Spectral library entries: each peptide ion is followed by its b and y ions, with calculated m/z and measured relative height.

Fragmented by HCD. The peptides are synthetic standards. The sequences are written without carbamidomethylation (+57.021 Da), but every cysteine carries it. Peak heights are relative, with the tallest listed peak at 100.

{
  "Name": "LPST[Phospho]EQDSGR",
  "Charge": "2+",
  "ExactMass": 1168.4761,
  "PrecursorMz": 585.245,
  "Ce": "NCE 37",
  "peaks": [[175.12,20.0,"y1"],[211.14,33.0,"b2"],[232.14,13.0,"y2"],[281.63,6.0,"y5++"],[298.18,14.0,"b3"],[319.17,96.0,"y3"],[346.15,4.0,"y6++"],[434.20,47.0,"y4"],[528.70,100.0,"y9++"],[562.26,89.0,"y5"],[691.30,86.0,"y6"],[959.35,24.0,"y8"]]
}

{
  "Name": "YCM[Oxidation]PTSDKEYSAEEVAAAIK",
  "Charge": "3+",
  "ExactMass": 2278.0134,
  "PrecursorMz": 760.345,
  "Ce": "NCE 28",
  "peaks": [[147.11,14.0,"y1"],[260.20,10.0,"y2"],[324.10,57.0,"b2"],[331.23,9.0,"y3"],[402.27,8.0,"y4"],[471.14,31.0,"b3"],[473.31,14.0,"y5"],[572.38,11.0,"y6"],[701.42,17.0,"y7"],[704.87,4.0,"y13++"],[805.90,7.0,"y15++"],[830.46,23.0,"y8"],[856.42,9.0,"y16++"],[901.50,17.0,"y9"],[904.95,100.0,"y17++"],[978.47,48.0,"y18++"],[988.53,25.0,"y10"],[1058.48,4.0,"y19++"],[1128.43,4.0,"b9"],[1151.59,12.0,"y11"],[1280.64,8.0,"y12"]]
}

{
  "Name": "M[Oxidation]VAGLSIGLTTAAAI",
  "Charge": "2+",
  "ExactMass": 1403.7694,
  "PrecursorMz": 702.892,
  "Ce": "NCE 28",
  "peaks": [[132.10,57.1,"y1"],[203.14,100.0,"y2"],[247.11,57.1,"b2"],[274.18,35.7,"y3"],[318.15,35.7,"b3"],[488.25,50.0,"b5"],[745.39,35.7,"b8"],[858.48,35.7,"b9"],[959.52,21.4,"b10"],[1060.57,21.4,"b11"],[1202.64,21.4,"b13"]]
}

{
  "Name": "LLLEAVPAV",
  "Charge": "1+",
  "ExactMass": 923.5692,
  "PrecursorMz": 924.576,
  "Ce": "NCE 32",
  "peaks": [[189.12,4.7,"y2"],[227.18,68.8,"b2"],[286.18,100.0,"y3"],[340.26,26.6,"b3"],[385.24,46.9,"y4"],[469.30,32.8,"b4"],[540.34,92.2,"b5"],[639.41,26.6,"b6"]]
}

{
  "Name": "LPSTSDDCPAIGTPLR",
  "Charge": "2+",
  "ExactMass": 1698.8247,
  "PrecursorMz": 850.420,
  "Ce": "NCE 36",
  "peaks": [[175.12,14.0,"y1"],[211.14,19.0,"b2"],[298.18,8.0,"b3"],[385.26,25.0,"y3"],[399.22,2.0,"b4"],[486.30,7.0,"y4"],[543.32,55.0,"y5"],[601.28,3.0,"b6"],[656.41,17.0,"y6"],[716.31,4.0,"b7"],[727.45,10.0,"y7"],[793.88,11.0,"y15++"],[824.50,100.0,"y8"],[984.53,69.0,"y9"],[1044.43,3.0,"b10"],[1099.56,38.0,"y10"],[1214.58,24.0,"y11"],[1301.62,34.0,"y12"],[1402.66,18.0,"y13"],[1489.70,24.0,"y14"],[1586.75,2.0,"y15"]]
}

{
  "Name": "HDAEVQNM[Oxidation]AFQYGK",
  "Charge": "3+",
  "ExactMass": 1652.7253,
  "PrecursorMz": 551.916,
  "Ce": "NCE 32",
  "peaks": [[147.11,24.0,"y1"],[204.13,42.0,"y2"],[253.09,44.0,"b2"],[324.13,14.0,"b3"],[367.20,59.0,"y3"],[397.68,15.0,"b7++"],[453.17,100.0,"b4"],[471.19,34.0,"b8++"],[495.26,21.0,"y4"],[552.24,95.0,"b5"],[642.32,50.0,"y5"],[680.30,37.0,"b6"],[713.36,56.0,"y6"],[794.34,31.0,"b7"],[860.40,15.0,"y7"],[974.44,19.0,"y8"],[1012.42,4.0,"b9"]]
}

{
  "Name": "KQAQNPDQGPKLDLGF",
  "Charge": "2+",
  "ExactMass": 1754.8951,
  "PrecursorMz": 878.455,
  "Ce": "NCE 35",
  "peaks": [[166.09,37.8,"y1"],[223.11,56.7,"y2"],[257.16,62.1,"b2"],[328.20,54.0,"b3"],[336.19,13.5,"y3"],[456.26,48.6,"b4"],[484.23,13.5,"b9++"],[532.76,8.1,"b10++"],[564.30,8.1,"y5"],[570.30,97.3,"b5"],[596.81,8.1,"b11++"],[653.35,37.8,"b12++"],[667.35,10.8,"b6"],[692.40,10.8,"y6"],[710.86,100.0,"b13++"],[767.40,16.2,"b14++"],[782.38,89.2,"b7"],[789.45,51.3,"y7"],[846.47,56.7,"y8"],[910.44,27.0,"b8"],[967.46,48.6,"b9"],[974.53,13.5,"y9"],[1089.56,10.8,"y10"],[1186.61,83.8,"y11"],[1192.61,8.1,"b11"],[1300.65,13.5,"y12"],[1499.75,13.5,"y14"]]
}

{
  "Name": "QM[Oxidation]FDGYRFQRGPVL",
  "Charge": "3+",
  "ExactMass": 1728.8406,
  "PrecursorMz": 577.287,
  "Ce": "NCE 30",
  "peaks": [[132.10,12.5,"y1"],[276.10,3.4,"b2"],[486.79,4.5,"y8++"],[568.32,5.7,"y9++"],[596.83,65.9,"y10++"],[654.35,44.3,"y11++"],[727.88,100.0,"y12++"],[801.40,4.5,"y13++"],[816.47,3.4,"y7"]]
}

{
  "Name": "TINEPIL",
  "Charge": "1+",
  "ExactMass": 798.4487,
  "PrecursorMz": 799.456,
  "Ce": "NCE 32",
  "peaks": [[132.10,2.0,"y1"],[215.14,24.0,"b2"],[245.19,15.0,"y2"],[329.18,32.0,"b3"],[342.24,100.0,"y3"],[458.22,17.0,"b4"],[471.28,3.0,"y4"],[555.28,5.0,"b5"],[585.32,2.0,"y5"],[668.36,5.0,"b6"]]
}

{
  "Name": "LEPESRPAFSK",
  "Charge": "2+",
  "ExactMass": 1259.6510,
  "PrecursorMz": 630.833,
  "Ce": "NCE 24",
  "peaks": [[147.11,1.0,"y1"],[234.14,2.0,"y2"],[243.13,13.0,"b2"],[509.77,100.0,"y9++"],[549.30,2.0,"y5"],[574.29,4.0,"y10++"],[712.36,1.0,"b6"],[792.44,2.0,"y7"],[1018.53,22.0,"y9"],[1027.52,1.0,"b9"],[1114.55,1.0,"b10"]]
}

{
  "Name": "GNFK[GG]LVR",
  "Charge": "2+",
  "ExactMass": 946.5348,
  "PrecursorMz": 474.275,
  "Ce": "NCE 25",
  "peaks": [[172.07,37.0,"b2"],[175.12,53.0,"y1"],[274.19,46.0,"y2"],[315.21,3.0,"y4++"],[319.14,11.0,"b3"],[387.27,75.0,"y3"],[388.74,100.0,"y5++"],[445.76,50.0,"y6++"],[561.28,12.0,"b4"],[629.41,63.0,"y4"],[674.36,13.0,"b5"],[773.43,16.0,"b6"],[776.48,48.0,"y5"]]
}